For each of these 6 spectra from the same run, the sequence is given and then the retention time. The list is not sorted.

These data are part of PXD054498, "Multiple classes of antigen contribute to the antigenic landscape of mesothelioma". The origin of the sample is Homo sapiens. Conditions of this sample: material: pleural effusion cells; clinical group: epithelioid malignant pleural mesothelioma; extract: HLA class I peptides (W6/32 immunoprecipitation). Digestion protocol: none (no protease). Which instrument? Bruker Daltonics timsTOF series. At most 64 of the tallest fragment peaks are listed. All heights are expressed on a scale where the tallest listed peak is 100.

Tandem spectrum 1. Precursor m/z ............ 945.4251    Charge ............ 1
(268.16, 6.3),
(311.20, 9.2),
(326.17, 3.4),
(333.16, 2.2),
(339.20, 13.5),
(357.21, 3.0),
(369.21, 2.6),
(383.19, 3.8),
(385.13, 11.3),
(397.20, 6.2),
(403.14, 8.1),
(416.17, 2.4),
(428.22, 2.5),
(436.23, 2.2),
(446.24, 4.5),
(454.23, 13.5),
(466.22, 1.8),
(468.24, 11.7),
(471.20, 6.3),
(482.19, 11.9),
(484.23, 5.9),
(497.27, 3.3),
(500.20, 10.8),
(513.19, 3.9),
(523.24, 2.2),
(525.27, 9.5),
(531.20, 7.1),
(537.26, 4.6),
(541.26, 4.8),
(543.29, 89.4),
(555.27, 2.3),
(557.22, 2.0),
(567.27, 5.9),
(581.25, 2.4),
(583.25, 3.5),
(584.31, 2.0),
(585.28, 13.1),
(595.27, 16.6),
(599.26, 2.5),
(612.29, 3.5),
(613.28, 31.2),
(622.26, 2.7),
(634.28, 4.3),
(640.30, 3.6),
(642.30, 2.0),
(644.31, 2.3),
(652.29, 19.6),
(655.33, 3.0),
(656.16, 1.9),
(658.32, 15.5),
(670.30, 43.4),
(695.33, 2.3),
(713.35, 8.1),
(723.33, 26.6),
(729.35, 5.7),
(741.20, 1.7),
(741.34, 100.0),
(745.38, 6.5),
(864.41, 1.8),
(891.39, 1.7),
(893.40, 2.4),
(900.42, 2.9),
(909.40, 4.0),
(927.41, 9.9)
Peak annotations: y4 at 446.24, y5 at 543.29, y6 at 658.32, y7 at 729.35, b5 at 500.20, b6 at 613.28, b7 at 670.30, b8 at 741.34, y6-H2O at 640.30, b4-H2O at 385.13, b5-H2O at 482.19, b6-H2O at 595.27, b7-H2O at 652.29, b8-H2O at 723.33, a6 at 585.28, a7 at 642.30, a8 at 713.35, p-H2O at 927.41, PLG internal at 268.16, DPL internal at 326.17, PLGA internal at 339.20, DPLG internal at 383.19
Match: ESADPLGAW (0.99)
Recorded at 40.3 min

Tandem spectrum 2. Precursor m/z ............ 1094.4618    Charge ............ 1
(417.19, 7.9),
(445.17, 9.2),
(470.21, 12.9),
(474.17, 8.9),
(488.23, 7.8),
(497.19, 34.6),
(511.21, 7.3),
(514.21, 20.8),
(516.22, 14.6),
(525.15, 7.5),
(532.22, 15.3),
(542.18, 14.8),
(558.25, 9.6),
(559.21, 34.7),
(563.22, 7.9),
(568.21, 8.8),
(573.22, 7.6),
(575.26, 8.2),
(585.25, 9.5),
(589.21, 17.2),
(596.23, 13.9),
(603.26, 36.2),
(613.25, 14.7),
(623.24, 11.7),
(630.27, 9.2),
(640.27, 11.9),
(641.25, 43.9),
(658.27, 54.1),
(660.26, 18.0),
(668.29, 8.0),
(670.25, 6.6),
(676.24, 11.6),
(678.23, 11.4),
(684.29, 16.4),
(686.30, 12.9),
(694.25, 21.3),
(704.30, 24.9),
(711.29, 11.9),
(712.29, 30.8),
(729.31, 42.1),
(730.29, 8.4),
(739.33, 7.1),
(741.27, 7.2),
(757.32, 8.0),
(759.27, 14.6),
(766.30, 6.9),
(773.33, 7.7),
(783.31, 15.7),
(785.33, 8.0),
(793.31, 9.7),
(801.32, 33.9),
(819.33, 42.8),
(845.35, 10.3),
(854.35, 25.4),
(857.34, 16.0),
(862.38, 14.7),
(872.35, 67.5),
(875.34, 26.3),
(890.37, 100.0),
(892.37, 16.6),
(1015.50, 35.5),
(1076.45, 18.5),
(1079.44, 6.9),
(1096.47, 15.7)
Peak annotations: y7 at 793.31, b4 at 417.19, b5 at 532.22, b6 at 603.26, b7 at 704.30, b8 at 819.33, b9 at 890.37, y6-H2O at 660.26, b5-H2O at 514.21, b6-H2O at 585.25, b7-H2O at 686.30, b8-H2O at 801.32, b9-H2O at 872.35, a6 at 575.26, a9 at 862.38, p-H2O at 1076.45
Match: STLDDATDAW (0.99)
Recorded at 29.7 min

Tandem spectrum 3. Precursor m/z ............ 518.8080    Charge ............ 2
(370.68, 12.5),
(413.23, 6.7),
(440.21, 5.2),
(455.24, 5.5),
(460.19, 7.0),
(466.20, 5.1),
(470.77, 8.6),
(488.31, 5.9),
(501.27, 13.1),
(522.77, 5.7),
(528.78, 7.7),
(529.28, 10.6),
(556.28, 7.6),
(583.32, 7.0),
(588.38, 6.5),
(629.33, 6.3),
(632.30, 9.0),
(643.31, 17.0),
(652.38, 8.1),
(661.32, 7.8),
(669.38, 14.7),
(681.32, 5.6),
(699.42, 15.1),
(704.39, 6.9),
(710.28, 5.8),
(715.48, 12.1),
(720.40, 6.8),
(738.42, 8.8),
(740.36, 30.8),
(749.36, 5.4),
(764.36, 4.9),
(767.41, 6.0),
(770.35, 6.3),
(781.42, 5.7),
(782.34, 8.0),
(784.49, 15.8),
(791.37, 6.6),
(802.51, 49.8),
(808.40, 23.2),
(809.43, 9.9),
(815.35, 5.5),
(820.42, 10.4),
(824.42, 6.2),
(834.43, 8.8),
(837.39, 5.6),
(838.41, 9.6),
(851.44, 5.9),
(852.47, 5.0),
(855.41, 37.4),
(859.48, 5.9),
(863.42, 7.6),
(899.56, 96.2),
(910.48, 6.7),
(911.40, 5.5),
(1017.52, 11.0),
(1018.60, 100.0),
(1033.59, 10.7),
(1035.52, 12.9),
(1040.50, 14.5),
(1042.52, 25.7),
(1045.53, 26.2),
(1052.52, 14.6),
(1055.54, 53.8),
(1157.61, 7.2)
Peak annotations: y4 at 488.31, y6 at 715.48, y7 at 802.51, y8 at 899.56, y7-H2O at 784.49
Match: HPSKVVITR (0.90)
Recorded at 6.9 min

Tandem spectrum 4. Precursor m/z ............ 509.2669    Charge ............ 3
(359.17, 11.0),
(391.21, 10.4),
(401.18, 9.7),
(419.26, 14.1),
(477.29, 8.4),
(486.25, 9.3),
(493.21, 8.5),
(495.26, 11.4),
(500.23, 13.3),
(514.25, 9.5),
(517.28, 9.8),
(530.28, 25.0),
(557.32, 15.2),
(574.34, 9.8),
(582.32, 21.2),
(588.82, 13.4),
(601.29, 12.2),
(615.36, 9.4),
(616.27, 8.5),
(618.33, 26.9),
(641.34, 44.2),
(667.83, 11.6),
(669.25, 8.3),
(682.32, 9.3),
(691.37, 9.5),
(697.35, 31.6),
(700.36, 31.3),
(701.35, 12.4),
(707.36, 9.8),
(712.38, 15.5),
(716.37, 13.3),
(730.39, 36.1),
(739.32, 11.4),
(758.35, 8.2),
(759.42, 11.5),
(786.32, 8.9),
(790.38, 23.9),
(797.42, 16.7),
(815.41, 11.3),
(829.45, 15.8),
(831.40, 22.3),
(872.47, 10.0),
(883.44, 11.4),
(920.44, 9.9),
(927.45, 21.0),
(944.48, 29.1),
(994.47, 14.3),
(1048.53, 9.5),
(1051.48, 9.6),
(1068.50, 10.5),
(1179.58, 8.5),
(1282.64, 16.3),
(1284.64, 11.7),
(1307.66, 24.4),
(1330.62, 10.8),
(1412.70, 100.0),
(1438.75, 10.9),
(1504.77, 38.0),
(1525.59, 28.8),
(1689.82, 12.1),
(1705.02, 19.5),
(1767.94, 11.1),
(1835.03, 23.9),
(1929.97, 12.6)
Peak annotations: y4 at 419.26, y5 at 582.32, y6 at 697.35, y8 at 883.44, y11++ at 641.34, y12 at 1412.70, b4 at 530.28, b6 at 730.39, b7 at 829.45, b8 at 944.48, b6-H2O at 712.38, b8-NH3 at 927.45
Match: LMERLSVDYGKKS (0.99)
Recorded at 17.5 min

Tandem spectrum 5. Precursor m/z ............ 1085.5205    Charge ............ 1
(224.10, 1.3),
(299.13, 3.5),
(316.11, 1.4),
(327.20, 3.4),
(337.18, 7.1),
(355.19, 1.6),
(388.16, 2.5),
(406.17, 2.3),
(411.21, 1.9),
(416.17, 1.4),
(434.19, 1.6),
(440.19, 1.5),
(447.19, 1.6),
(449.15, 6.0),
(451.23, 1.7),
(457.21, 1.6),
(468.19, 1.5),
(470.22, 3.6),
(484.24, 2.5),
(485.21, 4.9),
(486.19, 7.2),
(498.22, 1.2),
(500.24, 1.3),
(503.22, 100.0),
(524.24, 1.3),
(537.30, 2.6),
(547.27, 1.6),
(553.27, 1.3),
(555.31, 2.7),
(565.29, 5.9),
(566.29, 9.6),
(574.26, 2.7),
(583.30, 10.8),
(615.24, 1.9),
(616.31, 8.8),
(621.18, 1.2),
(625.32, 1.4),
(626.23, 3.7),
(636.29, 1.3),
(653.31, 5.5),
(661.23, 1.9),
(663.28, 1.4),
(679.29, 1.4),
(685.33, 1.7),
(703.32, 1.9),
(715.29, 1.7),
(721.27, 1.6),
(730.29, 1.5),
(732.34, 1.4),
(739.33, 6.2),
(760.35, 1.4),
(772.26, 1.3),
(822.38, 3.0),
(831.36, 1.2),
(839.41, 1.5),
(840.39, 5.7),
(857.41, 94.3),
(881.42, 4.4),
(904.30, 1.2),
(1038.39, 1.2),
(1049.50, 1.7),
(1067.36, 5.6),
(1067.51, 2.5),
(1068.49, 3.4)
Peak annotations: y3 at 406.17, y4 at 503.22, y5 at 616.31, y6 at 703.32, y7 at 760.35, y8 at 857.41, b5 at 470.22, b6 at 583.30, b9 at 881.42, y3-H2O at 388.16, y4-H2O at 485.21, y6-H2O at 685.33, y8-H2O at 839.41, y8-NH3 at 840.39, b6-H2O at 565.29, a6 at 555.31, p-H2O at 1067.51, p-NH3 at 1068.49, PNS internal at 299.13, PGSI internal at 355.19, PGSIPN internal at 566.29
Match: EVPGSIPNSW (0.99)
Recorded at 34.3 min

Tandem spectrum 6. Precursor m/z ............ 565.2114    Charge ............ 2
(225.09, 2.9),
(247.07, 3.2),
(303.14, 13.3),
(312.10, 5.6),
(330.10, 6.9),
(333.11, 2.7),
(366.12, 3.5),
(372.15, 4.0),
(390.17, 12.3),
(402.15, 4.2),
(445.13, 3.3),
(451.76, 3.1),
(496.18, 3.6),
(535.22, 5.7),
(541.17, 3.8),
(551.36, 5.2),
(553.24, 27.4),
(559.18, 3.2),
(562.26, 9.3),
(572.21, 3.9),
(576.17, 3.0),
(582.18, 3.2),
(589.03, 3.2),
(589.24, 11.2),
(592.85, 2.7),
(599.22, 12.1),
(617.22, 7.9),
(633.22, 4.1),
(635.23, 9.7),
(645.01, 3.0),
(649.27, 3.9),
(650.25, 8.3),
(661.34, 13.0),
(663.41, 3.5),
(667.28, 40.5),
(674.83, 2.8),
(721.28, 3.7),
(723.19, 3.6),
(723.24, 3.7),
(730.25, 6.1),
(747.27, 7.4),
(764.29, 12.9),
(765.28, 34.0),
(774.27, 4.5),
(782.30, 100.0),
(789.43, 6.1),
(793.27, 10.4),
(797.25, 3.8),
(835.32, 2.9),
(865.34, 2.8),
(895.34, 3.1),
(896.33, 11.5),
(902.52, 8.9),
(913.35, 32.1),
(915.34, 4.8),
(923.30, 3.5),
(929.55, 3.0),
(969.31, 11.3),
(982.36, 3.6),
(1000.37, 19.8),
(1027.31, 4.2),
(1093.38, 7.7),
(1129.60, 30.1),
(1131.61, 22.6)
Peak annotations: y2 at 303.14, y3 at 390.17, y4 at 553.24, y5 at 667.28, y6 at 782.30, y7 at 913.35, y8 at 1000.37, y4-H2O at 535.22, y5-H2O at 649.27, y5-NH3 at 650.25, y6-H2O at 764.29, y6-NH3 at 765.28, y7-NH3 at 896.33, y8-H2O at 982.36, b5-H2O at 559.18, SH internal at 225.09, MD internal at 247.07
Match: ESMDNYSHF (0.99)
Recorded at 18.7 min